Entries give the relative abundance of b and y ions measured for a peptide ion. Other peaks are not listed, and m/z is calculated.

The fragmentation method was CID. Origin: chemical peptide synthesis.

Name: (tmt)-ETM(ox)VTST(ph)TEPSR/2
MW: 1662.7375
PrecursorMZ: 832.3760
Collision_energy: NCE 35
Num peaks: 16
359.20 79 y3
429.17 1 y7²⁺
460.26 5 b2
488.25 14 y4
589.29 100 y5
602.75 2 y10²⁺
607.30 9 b3
706.36 13 b4
770.31 11 y6
807.41 11 b5
857.34 3 y7
894.44 8 b6
958.39 9 y8
1057.46 5 y9
1305.54 40 y11
1489.63 2 b11

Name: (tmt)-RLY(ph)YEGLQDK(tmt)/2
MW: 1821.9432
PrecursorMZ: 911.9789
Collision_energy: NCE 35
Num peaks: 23
376.28 100 y1
386.27 9 b1
395.24 1 y5²⁺
459.76 5 y6²⁺
491.30 9 y2
499.36 5 b2
541.29 2 y7²⁺
602.80 4 b7²⁺
619.36 7 y3
662.80 3 y8²⁺
666.83 3 b8²⁺
724.34 7 b9²⁺
732.45 4 y4
742.39 4 b3
789.47 24 y5
1034.49 18 b5
1081.57 3 y7
1091.51 4 b6
1204.60 7 b7
1324.60 3 y8
1332.66 9 b8
1437.69 8 y9
1447.68 55 b9

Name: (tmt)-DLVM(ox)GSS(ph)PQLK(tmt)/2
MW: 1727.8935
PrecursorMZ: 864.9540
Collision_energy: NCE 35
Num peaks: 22
345.20 11 b1
376.28 24 y1
458.28 12 b2
489.36 15 y2
557.35 20 b3
586.78 2 y8²⁺
617.42 3 y3
636.32 1 y9²⁺
692.86 1 y10²⁺
704.39 9 b4
714.47 100 y4
761.41 5 b5
848.44 20 b6
881.47 3 y5
968.50 3 y6
1015.44 3 b7
1025.52 7 y7
1172.56 7 y8
1240.55 2 b9
1271.63 4 y9
1353.63 8 b10
1384.71 5 y10

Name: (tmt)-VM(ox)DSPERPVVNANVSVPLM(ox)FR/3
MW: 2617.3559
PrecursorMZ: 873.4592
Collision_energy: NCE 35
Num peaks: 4
530.77 11 b7²⁺
591.30 44 b3
970.51 11 b16²⁺
1014.54 100 y18²⁺

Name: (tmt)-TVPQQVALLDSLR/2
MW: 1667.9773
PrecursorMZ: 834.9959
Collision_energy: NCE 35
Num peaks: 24
288.20 3 y2
331.22 27 b1
358.72 4 y6²⁺
375.24 31 y3
430.29 45 b2
490.26 4 y4
603.35 4 y5
620.36 3 y11²⁺
655.40 6 b4
716.43 4 y6
783.46 9 b5
787.47 24 y7
882.52 9 b6
886.54 7 y8
953.56 9 b7
1014.59 6 y9
1066.65 9 b8
1142.65 3 y10
1179.73 4 b9
1239.71 100 y11
1294.76 25 b10
1338.77 12 y12
1381.79 1 b11
1494.87 4 b12

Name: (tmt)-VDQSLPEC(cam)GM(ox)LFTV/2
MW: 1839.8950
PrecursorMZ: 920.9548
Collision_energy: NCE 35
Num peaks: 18
329.24 3 b1
366.20 2 y3
444.27 1 b2
479.29 1 y4
572.32 2 b3
659.36 5 b4
683.34 2 y6
772.44 100 b5
843.37 4 y7
869.49 8 b6
972.42 2 y8
998.54 6 b7
1069.47 56 y9
1158.57 2 b8
1182.55 3 y10
1362.62 3 b10
1475.71 4 b11
1512.67 2 y13

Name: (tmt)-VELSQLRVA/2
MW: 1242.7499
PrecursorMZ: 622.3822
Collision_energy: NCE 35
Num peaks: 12
229.66 20 y4²⁺
329.24 12 b1
345.22 3 y3
458.28 31 b2
528.32 100 b7²⁺
571.37 19 b3
577.86 19 b8²⁺
658.40 9 b4
673.40 13 y6
786.48 52 y7
899.54 11 b6
915.53 30 y8

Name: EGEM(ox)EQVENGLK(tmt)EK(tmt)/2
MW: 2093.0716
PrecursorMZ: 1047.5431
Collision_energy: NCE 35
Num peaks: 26
376.28 16 y1
463.15 13 b4
505.32 1 y2
592.19 34 b5
687.92 2 y8²⁺
720.25 2 b6
751.95 2 y9²⁺
795.39 3 b12²⁺
816.47 3 y10²⁺
819.32 5 b7
859.91 15 b13²⁺
862.58 5 y3
889.99 6 y11²⁺
948.36 100 b8
954.51 15 y12²⁺
975.66 9 y4
1032.68 8 y5
1062.40 1 b9
1119.43 2 b10
1146.72 44 y6
1232.51 3 b11
1275.77 3 y7
1374.84 1 y8
1502.89 14 y9
1631.94 4 y10
1718.81 4 b13